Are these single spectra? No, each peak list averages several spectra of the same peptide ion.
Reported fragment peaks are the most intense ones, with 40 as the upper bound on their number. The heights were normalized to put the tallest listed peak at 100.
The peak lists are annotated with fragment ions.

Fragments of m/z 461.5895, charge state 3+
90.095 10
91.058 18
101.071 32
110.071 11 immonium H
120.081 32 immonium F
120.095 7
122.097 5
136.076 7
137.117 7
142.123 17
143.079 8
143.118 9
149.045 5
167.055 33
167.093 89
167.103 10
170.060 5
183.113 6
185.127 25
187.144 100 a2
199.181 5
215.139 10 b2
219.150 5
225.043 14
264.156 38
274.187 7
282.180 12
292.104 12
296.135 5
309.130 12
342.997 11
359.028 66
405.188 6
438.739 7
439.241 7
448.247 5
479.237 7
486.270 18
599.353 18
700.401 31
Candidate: TILNH(+57.02)TLGFPR(+57.02)
Match confidence: toss-up
Next best: TIINH(+57.02)TLGFPR(+57.02), long shot

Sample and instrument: The material is from Escherichia coli. The experiment used HCD for fragmentation.